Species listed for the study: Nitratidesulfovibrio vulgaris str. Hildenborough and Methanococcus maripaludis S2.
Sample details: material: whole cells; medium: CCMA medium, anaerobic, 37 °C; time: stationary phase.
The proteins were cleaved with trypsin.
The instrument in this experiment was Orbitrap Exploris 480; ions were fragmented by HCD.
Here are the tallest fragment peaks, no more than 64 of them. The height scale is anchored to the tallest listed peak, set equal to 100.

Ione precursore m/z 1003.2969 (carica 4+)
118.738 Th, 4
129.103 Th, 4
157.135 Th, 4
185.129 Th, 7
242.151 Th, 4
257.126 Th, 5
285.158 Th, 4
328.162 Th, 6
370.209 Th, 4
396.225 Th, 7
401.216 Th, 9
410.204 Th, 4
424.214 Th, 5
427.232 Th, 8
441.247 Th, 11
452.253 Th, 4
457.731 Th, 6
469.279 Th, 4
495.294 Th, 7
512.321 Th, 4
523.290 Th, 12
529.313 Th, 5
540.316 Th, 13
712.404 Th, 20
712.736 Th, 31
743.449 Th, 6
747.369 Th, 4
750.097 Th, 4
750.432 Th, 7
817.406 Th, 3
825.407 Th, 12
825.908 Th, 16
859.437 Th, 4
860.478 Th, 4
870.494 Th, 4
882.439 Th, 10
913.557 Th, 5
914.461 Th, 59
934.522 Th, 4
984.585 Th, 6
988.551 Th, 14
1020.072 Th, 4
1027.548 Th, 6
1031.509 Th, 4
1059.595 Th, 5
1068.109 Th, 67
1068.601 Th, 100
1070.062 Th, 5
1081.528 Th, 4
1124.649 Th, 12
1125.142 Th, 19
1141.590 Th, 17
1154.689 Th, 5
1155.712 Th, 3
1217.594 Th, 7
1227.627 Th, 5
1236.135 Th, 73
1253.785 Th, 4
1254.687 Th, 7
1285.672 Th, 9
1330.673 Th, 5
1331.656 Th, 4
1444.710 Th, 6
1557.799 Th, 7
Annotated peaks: 401.216 y3+ +PER; 529.313 y4+ +K; 743.449 y6+ +TI; 913.557 y8+ +GI; 984.585 y9+ +A; 1154.689 y11+ +GI; 870.494 y17++; 934.522 y18++ +Q; 1068.109 y21++ +PGL; 712.404 y21+++; 1124.649 y22++ +I; 750.097 y22+++; 185.129 b2+ +IA; 242.151 b3+ +G; 860.478 b8+; 988.551 b9+ +Q; 1331.656 b12+ +PMD; 825.407 b15++ +FNG; 1059.595 y21-NH3++; 157.135 a2+; 285.158 int NGI; 396.225 int PGLQ; 712.736 y21+++ isotope; 750.432 y22+++ isotope; 825.908 b15++ isotope; 1125.142 y22++ isotope
Sequence: IAGVDYKLQPMDFNGIIPGLQTGNVDVGIAGITIKPER, highly likely, 90%
PTMs: none
Monoisotopic mass: 4009.1347 Da
Precursor error: +5.9 ppm
Share of listed intensity explained: 39%
Cleavages seen: 16 of 37
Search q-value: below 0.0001
From protein: Glutamine ABC transporter, periplasmic glutamine-binding protein (glnH, Q72FV6)
Protein positions: 60-97
Taxon: Nitratidesulfovibrio vulgaris
Further peaks fit a co-eluting peptide: LAANAVPLVEKYGDEWINIPEEELAAR (3+, m/z 1004.19): 370.209 b4+; 441.247 b5+; 540.316 b6+; 817.406 y7+; 914.461 y8+; 1027.548 y9+; 1141.590 y10+